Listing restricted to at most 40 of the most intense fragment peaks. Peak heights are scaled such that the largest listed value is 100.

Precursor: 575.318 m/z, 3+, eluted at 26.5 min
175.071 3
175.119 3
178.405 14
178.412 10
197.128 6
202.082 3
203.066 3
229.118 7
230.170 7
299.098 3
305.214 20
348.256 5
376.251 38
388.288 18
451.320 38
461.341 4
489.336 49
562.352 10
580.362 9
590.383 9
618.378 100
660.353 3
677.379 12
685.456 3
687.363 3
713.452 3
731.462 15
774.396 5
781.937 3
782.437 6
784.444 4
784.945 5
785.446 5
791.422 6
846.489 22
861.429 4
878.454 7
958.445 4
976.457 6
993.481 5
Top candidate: [TMTpro]-ALELDSNN[Ammonia-loss]EK[TMTpro]
Conf.: moderate
Next best: none
Fragment annotation:
mz,ion
451.32,y1
580.36,y2
677.38,y3
791.42,y4
878.45,y5
993.48,y6
376.25,b1
489.34,b2
618.38,b3
731.46,b4
846.49,b5
562.35,y2-H2O
660.35,y3-NH3
774.40,y4-NH3
861.43,y5-NH3
976.46,y6-NH3
713.45,b4-H2O
348.26,a1
461.34,a2
590.38,a3
175.07,int. DS-CO
202.08,int. SN
203.07,int. DS
229.12,int. LD
299.10,int. SNN[Ammonia-loss]
305.21,tag ion

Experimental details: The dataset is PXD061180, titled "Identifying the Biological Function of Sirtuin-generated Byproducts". The specimen is from Homo sapiens. Digestion protease: trypsin. The instrument was Orbitrap Fusion Lumos, and the fragmentation method was HCD.